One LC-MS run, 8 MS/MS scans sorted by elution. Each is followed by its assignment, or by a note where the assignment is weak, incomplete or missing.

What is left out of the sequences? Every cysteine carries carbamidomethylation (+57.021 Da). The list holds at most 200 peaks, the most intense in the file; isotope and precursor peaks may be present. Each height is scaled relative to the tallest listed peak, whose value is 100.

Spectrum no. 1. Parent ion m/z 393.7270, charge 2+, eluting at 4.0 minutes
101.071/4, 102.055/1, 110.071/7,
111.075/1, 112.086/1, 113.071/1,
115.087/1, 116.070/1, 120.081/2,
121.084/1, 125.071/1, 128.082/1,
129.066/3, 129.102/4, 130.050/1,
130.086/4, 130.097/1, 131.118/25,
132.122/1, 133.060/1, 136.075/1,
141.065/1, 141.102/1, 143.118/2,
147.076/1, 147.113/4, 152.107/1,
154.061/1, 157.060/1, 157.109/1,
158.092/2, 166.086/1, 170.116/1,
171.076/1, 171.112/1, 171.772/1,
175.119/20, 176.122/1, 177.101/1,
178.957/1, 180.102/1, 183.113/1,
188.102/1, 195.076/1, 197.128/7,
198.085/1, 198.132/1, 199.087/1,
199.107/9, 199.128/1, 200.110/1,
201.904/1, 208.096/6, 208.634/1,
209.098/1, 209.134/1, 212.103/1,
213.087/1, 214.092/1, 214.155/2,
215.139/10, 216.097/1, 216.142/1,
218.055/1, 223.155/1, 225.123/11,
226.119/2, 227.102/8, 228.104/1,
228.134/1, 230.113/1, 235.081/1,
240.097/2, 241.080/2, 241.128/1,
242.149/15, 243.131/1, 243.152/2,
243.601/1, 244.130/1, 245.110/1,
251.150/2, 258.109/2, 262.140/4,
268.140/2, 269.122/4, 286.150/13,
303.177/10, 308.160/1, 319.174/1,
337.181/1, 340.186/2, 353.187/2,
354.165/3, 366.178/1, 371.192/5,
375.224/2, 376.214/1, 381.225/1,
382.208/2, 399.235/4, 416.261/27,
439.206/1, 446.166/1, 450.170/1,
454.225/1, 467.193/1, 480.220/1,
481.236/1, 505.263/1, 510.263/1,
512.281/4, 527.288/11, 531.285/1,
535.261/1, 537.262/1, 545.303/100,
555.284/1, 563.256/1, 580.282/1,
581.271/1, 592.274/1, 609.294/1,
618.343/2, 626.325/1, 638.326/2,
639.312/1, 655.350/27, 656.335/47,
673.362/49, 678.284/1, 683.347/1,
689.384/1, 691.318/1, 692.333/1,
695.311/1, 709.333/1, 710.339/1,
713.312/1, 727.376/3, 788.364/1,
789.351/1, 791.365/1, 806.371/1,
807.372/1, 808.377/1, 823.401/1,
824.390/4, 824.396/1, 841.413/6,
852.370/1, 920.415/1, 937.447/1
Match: LQELGAR
How sure: medium, 80%
Precursor neutral mass: 785.439 Da
Ions assigned: y5 = 545.303, y6 = 673.362, y6-NH3 = 656.335, y6-H2O = 655.350, y4 = 416.261, y1 = 175.119, b2 = 242.149, y3-NH3 = 286.150, b2-NH3 = 225.123, y5-H2O = 527.288, int EL-CO = 215.139, y3 = 303.177, b3 = 371.192, y4-NH3 = 399.235, Imm-Q = 101.071, int GA = 129.066, b3-NH3 = 354.165, int QE = 258.109, y1-NH3 = 158.092, int LG-CO = 143.118, b2 M+1 = 243.152, int QE-H2O = 240.097, a2 = 214.155, Imm-E = 102.055, y1 M+1 = 176.122, y6^2 = 337.181, y4^2 = 208.634, int EL-CO M+1 = 216.142, int QE-CO = 230.113, int EL = 243.131, Imm-R-NH3 = 112.086, y1-H2O = 157.109, int LG = 171.112, y4^2 M+1 = 209.134

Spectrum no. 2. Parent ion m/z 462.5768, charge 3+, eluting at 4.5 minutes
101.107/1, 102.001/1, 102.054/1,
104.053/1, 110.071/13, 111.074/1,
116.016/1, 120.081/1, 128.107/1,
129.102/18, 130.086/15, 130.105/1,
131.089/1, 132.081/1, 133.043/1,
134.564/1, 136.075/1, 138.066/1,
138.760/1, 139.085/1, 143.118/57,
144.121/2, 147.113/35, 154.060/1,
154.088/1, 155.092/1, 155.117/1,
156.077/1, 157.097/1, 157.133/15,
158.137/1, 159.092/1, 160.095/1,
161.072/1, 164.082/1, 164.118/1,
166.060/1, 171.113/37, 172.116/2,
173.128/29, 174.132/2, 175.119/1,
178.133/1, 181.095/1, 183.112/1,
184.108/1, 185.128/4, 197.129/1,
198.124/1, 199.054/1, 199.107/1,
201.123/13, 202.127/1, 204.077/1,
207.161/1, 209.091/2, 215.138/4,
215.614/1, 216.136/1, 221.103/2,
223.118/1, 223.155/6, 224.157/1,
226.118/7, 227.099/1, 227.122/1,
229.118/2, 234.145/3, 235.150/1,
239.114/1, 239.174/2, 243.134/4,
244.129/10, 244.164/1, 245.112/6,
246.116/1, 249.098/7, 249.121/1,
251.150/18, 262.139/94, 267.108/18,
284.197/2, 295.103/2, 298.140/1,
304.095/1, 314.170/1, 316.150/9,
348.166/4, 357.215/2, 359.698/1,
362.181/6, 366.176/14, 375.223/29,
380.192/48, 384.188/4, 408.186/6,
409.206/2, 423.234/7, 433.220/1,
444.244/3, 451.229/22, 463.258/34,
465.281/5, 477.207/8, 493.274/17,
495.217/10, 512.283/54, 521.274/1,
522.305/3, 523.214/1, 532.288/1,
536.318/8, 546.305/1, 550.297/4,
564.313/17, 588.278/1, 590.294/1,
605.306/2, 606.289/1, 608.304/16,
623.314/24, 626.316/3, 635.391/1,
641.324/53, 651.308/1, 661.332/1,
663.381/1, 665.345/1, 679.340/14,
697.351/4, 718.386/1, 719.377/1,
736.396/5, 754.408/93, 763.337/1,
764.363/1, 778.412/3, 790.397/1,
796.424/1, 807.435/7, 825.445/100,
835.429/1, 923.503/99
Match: unknown
Precursor neutral mass: 1384.709 Da

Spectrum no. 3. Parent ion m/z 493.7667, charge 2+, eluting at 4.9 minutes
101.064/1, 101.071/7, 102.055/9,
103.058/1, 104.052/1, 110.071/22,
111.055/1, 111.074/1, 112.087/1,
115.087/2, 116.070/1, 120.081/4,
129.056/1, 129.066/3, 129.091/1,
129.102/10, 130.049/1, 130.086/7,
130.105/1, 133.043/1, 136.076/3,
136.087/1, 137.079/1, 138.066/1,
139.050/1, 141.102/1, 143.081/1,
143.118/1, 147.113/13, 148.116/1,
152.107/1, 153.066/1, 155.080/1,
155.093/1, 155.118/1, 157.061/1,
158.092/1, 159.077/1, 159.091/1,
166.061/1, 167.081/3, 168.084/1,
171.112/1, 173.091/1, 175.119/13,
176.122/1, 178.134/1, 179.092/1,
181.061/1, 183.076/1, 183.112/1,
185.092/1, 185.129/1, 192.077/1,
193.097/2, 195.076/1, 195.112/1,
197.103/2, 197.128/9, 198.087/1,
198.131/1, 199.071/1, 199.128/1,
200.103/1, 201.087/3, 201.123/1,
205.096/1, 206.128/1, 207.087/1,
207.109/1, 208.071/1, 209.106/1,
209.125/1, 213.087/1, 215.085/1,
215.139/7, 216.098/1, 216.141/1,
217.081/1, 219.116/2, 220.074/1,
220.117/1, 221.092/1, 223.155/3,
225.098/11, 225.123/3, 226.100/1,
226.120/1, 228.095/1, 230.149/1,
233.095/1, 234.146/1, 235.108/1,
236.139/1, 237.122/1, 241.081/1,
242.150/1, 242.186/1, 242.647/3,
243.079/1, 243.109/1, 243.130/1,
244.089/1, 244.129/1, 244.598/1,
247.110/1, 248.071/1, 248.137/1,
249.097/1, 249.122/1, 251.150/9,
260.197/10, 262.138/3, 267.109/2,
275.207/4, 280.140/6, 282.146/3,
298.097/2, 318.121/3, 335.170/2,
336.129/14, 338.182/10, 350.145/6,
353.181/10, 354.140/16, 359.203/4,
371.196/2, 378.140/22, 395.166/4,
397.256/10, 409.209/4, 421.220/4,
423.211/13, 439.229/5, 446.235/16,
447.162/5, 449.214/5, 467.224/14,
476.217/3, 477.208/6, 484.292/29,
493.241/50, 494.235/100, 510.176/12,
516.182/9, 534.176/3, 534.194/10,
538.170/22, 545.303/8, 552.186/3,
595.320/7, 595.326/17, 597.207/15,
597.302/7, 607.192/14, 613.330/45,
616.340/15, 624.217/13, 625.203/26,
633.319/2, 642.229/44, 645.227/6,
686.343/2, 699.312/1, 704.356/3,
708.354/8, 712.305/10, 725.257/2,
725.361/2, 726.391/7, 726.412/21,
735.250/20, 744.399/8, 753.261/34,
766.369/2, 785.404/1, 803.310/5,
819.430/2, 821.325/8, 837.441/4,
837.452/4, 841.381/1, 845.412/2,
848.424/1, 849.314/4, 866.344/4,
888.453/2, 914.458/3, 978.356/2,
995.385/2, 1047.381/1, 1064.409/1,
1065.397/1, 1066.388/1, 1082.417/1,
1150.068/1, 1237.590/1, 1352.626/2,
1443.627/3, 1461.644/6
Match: ELQAVSPSR
How sure: fairly high, 90%
Backbone bonds with an ion: 6 of 8; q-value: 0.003; Precursor neutral mass: 985.519 Da
Ions assigned: y4 = 446.235, y6 = 616.340, y1 = 175.119, b3-H2O = 353.181, a1 = 102.055, y5 = 545.303, b7-NH3 = 708.354, y7 = 744.399, y7-H2O = 726.391, Imm-Q = 101.071, a2 = 215.139, y3 = 359.203, b2-H2O = 225.123, b3 = 371.196, y1 M+1 = 176.122, y1-NH3 = 158.092, Imm-R-NH3 = 112.087, a2 M+1 = 216.141, a1 M+1 = 103.058

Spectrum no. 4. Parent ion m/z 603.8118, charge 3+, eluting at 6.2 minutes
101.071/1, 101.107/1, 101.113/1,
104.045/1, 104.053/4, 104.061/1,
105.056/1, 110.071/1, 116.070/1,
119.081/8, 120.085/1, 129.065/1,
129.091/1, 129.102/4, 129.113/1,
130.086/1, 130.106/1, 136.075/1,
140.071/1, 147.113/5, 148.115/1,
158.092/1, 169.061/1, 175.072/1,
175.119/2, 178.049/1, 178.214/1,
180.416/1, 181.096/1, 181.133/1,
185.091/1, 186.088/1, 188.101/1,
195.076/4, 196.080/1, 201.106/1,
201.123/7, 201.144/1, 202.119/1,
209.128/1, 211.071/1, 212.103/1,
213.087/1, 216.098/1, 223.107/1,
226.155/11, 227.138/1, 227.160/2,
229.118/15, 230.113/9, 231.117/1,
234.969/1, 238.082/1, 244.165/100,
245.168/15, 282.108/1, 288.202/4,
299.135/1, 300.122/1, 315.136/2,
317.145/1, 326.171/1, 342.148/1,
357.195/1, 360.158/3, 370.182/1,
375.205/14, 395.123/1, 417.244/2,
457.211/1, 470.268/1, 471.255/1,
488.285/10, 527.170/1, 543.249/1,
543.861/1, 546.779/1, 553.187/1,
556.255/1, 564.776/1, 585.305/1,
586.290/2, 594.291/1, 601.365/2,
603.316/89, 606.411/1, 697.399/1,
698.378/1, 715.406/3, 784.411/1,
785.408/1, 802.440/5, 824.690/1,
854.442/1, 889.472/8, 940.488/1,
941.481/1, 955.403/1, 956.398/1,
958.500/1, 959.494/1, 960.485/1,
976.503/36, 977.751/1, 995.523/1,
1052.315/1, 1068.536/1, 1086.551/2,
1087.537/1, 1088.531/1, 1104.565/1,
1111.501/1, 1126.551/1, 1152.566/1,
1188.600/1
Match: unidentified
Precursor neutral mass: 1808.414 Da

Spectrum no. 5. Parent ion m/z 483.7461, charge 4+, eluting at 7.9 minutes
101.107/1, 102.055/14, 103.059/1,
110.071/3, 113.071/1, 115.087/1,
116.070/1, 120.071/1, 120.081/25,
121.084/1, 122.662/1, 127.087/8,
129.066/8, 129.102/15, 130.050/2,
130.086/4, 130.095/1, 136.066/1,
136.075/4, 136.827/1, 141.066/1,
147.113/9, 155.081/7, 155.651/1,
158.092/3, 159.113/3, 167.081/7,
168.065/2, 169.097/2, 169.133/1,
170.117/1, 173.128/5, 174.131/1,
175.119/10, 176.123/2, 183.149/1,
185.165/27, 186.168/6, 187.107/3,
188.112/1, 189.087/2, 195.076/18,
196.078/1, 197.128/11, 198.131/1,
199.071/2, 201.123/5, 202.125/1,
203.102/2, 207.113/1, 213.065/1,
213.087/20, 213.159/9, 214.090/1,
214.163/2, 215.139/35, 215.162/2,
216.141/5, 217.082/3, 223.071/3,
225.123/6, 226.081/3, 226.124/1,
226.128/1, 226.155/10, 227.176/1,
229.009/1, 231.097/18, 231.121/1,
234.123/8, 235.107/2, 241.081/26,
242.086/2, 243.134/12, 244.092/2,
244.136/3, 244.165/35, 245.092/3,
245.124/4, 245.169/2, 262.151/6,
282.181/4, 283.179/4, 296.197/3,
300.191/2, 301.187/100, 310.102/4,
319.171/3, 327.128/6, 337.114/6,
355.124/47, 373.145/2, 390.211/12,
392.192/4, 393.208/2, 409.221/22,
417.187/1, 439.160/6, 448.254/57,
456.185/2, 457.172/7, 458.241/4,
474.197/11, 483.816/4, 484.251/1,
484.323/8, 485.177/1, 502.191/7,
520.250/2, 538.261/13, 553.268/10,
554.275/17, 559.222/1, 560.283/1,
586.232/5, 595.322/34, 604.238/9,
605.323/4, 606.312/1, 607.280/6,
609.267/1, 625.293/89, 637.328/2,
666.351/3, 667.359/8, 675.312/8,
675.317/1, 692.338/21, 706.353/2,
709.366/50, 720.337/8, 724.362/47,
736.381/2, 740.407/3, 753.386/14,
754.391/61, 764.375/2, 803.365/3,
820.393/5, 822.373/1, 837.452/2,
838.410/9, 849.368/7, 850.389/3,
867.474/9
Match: unassigned
Precursor neutral mass: 1930.955 Da

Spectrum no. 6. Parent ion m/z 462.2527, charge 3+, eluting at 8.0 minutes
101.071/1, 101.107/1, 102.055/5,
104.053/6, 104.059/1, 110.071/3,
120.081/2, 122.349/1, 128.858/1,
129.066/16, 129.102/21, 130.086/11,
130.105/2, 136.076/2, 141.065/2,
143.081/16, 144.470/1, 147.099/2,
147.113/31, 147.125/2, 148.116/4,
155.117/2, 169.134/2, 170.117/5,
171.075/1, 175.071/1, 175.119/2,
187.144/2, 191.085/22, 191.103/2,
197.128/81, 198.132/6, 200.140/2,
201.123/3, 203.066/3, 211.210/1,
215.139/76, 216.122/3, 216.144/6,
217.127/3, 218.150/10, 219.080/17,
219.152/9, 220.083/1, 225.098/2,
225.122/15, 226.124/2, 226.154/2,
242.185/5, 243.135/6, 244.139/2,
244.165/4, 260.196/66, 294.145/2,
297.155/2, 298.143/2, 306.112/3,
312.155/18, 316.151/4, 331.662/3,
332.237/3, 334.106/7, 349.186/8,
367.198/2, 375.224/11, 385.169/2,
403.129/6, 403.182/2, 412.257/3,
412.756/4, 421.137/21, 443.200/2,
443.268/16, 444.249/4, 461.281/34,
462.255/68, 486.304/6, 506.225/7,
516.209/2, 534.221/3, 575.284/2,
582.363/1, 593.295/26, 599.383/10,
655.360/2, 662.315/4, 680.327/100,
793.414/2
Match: unknown
Precursor neutral mass: 1383.736 Da

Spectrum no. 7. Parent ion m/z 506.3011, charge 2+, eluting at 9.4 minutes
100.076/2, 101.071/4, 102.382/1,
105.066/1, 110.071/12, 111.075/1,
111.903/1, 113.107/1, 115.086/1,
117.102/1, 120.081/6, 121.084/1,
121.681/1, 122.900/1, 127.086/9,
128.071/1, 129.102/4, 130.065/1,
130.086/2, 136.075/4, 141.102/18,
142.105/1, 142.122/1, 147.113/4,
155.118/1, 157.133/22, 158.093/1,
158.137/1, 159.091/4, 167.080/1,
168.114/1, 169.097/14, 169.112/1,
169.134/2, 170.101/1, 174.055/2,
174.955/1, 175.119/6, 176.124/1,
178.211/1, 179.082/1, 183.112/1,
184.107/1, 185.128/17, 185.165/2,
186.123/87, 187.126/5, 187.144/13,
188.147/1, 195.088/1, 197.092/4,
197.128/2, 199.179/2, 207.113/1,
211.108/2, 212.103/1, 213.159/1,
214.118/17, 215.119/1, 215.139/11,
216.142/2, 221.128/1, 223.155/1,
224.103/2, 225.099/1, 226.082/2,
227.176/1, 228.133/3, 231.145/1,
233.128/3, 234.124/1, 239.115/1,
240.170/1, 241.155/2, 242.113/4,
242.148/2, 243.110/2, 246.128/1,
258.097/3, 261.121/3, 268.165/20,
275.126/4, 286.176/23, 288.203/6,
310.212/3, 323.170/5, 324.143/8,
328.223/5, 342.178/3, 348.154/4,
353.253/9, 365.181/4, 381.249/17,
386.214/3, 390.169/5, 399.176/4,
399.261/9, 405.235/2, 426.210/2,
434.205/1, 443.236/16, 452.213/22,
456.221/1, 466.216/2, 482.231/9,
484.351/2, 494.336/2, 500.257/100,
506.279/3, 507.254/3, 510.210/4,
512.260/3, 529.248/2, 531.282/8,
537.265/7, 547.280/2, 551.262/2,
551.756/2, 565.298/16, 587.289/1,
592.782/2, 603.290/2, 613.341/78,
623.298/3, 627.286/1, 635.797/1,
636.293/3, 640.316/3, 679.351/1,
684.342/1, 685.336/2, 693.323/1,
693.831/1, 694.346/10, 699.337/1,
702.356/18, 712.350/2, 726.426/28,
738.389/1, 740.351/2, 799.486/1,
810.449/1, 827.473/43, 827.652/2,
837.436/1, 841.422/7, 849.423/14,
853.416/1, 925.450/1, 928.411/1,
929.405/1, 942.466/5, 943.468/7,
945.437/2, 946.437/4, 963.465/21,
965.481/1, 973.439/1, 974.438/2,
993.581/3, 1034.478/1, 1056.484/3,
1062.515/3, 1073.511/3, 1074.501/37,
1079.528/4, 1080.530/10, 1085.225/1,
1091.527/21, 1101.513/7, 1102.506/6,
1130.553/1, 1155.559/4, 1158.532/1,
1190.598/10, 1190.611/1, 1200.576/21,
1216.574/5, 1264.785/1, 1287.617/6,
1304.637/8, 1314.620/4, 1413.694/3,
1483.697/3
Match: no peptide assigned
Precursor neutral mass: 1010.588 Da

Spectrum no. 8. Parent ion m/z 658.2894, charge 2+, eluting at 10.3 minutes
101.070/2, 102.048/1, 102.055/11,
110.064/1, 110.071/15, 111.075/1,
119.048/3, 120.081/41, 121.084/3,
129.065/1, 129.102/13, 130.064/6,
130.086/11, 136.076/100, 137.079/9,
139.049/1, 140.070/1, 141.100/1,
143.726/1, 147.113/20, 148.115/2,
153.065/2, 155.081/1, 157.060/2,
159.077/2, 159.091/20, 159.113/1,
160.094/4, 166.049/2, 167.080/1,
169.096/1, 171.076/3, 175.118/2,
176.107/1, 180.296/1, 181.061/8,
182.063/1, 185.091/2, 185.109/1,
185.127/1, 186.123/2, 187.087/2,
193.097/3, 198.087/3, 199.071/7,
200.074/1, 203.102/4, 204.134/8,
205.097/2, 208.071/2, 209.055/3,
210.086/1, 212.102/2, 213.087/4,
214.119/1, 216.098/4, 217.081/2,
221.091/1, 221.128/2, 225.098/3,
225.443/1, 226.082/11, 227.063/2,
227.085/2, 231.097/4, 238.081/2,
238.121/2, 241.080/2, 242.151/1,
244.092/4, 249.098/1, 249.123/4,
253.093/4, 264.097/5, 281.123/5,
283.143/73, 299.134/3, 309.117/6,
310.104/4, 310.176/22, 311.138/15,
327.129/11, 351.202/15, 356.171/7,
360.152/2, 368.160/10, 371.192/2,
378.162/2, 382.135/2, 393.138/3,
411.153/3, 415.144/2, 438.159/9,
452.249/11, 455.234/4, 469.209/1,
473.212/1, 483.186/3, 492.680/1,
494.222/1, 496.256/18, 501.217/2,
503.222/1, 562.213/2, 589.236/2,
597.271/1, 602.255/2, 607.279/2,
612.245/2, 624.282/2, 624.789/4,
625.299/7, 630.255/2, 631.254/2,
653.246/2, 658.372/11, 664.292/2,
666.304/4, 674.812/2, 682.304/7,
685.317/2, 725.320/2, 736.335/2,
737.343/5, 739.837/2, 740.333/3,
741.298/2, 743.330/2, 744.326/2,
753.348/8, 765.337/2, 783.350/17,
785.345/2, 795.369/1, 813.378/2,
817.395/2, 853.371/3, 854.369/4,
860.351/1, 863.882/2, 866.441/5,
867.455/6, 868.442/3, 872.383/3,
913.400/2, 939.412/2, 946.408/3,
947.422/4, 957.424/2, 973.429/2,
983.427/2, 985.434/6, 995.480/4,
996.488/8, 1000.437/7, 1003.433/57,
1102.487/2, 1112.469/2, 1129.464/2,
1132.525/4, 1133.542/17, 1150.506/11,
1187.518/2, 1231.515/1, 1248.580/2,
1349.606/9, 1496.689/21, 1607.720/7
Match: unidentified
Precursor neutral mass: 1314.564 Da

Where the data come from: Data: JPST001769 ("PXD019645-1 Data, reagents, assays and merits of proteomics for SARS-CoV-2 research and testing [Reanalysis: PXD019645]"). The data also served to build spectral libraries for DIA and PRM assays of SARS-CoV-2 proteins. Digested with trypsin. The spectra were recorded on Orbitrap Fusion Lumos.